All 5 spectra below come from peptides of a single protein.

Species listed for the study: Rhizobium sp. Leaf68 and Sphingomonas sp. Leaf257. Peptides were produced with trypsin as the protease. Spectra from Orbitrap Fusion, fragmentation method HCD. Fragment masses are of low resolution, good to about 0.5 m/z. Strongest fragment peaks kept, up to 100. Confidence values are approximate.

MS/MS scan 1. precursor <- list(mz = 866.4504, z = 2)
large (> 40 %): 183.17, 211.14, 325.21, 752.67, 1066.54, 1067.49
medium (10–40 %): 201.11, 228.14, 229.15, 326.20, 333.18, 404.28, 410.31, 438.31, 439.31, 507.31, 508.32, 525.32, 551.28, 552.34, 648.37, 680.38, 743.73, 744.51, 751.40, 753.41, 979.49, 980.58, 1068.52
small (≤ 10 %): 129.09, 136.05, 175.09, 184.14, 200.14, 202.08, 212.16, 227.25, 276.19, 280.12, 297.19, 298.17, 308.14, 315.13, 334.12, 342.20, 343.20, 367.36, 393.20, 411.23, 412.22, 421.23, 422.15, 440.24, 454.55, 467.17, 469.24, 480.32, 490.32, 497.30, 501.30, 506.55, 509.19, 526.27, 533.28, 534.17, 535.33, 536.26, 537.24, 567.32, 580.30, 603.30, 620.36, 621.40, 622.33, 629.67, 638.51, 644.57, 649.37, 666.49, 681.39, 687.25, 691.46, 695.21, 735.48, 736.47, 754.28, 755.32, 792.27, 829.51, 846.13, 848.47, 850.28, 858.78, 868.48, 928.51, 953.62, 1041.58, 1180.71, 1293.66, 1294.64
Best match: EVPLNLSLDAEFAGTR
Assignment confidence: confident
Other contenders: -
Fragment ions:
175.09 y1
276.19 y2
333.18 y3
404.28 y4
551.28 y5
680.38 y6
751.40 y7
979.49 y9
1066.54 y10
1293.66 y12
752.67 y14^2
229.15 b2
439.31 b4
666.49 b6
753.41 b7
533.28 y5-18
211.14 b2-18
308.14 b3-18
421.23 b4-18
535.33 b5-18
536.26 b5-17
648.37 b6-18
735.48 b7-18
736.47 b7-17
201.11 a2
525.32 a5
440.24 b4 iso1
681.39 y6 iso1
754.28 b7 iso1
980.58 y9 iso1
1067.49 y10 iso1

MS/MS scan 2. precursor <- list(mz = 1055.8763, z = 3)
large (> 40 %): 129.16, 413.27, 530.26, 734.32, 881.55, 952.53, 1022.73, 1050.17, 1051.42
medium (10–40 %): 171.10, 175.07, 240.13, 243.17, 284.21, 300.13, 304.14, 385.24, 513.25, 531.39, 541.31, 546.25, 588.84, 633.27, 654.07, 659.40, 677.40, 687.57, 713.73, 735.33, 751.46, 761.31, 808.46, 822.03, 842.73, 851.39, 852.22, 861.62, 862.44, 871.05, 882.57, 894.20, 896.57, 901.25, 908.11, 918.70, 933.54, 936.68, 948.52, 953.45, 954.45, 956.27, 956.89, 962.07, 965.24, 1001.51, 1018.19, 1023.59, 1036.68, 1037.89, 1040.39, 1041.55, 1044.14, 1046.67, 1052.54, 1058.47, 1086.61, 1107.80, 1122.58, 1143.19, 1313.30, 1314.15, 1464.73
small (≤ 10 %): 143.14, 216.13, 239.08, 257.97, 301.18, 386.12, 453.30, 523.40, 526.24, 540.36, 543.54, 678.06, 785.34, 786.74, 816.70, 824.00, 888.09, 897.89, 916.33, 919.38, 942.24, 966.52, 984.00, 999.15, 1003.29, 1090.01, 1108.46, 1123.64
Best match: IGLEKPLGYDLASSKEINDAVAFGFPEER
Assignment confidence: confident
Other contenders: -
Fragment ions:
175.07 y1
304.14 y2
530.26 y4
677.40 y5
734.32 y6
881.55 y7
952.53 y8
1051.42 y9
526.24 y9^2
1122.58 y10
1464.73 y13
861.62 y15^2
948.52 y17^2
984.00 y18^2
1313.30 y24^2
171.10 b2
284.21 b3
413.27 b4
541.31 b5
751.46 b7
808.46 b8
1086.61 b10
851.39 b16^2
908.11 b17^2
965.24 b18^2
1022.73 b19^2
1107.80 b21^2
1143.19 b22^2
143.14 a2
385.24 a4
1050.17 precursor-18^3
531.39 y4 iso1
735.33 y6 iso1
882.57 y7 iso1
953.45 y8 iso1
1052.54 y9 iso1
1123.64 y10 iso1

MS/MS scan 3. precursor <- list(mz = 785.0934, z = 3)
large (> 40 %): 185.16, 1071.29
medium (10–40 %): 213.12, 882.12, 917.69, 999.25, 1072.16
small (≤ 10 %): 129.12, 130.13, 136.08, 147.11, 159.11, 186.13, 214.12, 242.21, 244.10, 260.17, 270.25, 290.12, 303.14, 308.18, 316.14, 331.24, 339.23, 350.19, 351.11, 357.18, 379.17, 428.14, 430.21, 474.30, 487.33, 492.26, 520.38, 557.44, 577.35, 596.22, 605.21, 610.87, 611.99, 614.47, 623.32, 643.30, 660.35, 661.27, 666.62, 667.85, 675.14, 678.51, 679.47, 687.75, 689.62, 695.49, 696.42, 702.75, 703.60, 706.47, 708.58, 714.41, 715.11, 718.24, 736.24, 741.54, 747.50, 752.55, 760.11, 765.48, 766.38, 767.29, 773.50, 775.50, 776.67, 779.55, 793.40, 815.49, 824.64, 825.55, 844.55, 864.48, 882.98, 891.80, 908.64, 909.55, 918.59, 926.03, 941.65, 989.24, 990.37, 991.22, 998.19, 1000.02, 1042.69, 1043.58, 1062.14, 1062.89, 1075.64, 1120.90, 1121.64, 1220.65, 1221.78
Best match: IVGSYADELGKPSKTETFVAIK
Assignment confidence: confident
Other contenders: -
Fragment ions:
147.11 y1
260.17 y2
331.24 y3
577.35 y5
678.51 y6
1220.65 y11
610.87 y11^2
703.60 y13^2
760.11 y14^2
824.64 y15^2
882.12 y16^2
917.69 y17^2
999.25 y18^2
1042.69 y19^2
1071.29 y20^2
213.12 b2
270.25 b3
357.18 b4
706.47 b7
129.12 y1-18
339.23 b4-18
185.16 a2
714.41 b14-18^2 or y20^3
136.08 Imm-Y
1221.78 y11 iso1

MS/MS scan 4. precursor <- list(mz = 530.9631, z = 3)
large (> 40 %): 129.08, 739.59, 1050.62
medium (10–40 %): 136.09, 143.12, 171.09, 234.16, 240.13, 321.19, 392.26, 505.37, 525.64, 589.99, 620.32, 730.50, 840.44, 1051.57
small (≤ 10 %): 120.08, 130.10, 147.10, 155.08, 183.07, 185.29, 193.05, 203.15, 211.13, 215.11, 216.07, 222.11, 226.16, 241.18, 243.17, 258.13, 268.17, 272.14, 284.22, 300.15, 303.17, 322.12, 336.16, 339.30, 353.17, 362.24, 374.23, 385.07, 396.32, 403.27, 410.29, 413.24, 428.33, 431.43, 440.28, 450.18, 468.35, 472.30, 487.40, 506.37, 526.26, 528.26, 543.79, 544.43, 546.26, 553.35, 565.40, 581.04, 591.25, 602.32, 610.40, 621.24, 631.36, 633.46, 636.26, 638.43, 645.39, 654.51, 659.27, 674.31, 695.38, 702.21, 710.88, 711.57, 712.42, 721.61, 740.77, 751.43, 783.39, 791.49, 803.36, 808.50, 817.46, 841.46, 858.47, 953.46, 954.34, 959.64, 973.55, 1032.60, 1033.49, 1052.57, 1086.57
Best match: IGLEKPLGYDLASSK
Assignment confidence: confident
Other contenders: -
Fragment ions:
147.10 y1
234.16 y2
321.19 y3
392.26 y4
505.37 y5
620.32 y6
783.39 y7
840.44 y8
953.46 y9
1050.62 y10
589.99 y11^2
654.51 y12^2
710.88 y13^2
739.59 y14^2
171.09 b2
284.22 b3
413.24 b4
638.43 b6
751.43 b7
808.50 b8
1086.57 b10
129.08 y1-18
374.23 y4-18
602.32 y6-18
645.39 y12-18^2
730.50 y14-18^2
143.12 a2
136.09 Imm-Y
506.37 y5 iso1
621.24 y6 iso1
841.46 y8 iso1
954.34 y9 iso1
1051.57 y10 iso1

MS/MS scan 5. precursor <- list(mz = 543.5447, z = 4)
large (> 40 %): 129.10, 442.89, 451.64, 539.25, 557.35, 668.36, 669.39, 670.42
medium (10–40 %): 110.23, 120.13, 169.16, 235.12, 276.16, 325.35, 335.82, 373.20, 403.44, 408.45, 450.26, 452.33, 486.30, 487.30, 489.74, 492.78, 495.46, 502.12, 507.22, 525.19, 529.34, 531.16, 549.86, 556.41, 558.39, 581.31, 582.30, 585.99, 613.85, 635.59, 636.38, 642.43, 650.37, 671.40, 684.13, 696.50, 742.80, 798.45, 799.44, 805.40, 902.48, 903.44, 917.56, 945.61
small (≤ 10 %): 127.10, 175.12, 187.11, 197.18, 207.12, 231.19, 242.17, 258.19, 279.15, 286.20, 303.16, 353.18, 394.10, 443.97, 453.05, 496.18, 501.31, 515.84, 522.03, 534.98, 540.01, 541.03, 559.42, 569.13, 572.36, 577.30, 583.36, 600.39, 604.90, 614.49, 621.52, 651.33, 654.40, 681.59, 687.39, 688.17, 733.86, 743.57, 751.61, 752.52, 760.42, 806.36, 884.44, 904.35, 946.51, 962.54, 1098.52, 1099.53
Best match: RSEIAIQFKPVPHSMFAGR
Assignment confidence: confident
Other contenders: -
Fragment ions:
175.12 y1
303.16 y3
450.26 y4
581.31 y5
668.36 y6
805.40 y7
403.44 y7^2
902.48 y8
1098.52 y10
549.86 y10^2
613.85 y11^2
687.39 y12^2
751.61 y13^2
373.20 b3
187.11 b3^2
486.30 b4
557.35 b5
279.15 b5^2
670.42 b6
335.82 b6^2
798.45 b7
945.61 b8
585.99 b10^2
635.59 b11^2
684.13 b12^2
752.52 b13^2
286.20 y3-17
650.37 y6-18
884.44 y8-18
129.10 a1
642.43 a6
917.56 a8
110.23 Imm-H
120.13 Imm-F
558.39 b5 iso1
582.30 y5 iso1
669.39 y6 iso1
671.40 b6 iso1
799.44 b7 iso1
806.36 y7 iso1
903.44 y8 iso1
946.51 b8 iso1
1099.53 y10 iso1

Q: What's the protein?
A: Glucose-6-phosphate 1-dehydrogenase (zwf, A0ABU5LP35, Sphingomonas sanguinis).

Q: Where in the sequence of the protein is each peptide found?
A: IGLEKPLGYDLASSK (141-155), IGLEKPLGYDLASSKEINDAVAFGFPEER (141-169), IVGSYADELGKPSKTETFVAIK (295-316), RSEIAIQFKPVPHSMFAGR (341-359), EVPLNLSLDAEFAGTR (398-413).

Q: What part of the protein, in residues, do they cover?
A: Coverage = 86/487 residues = 18%.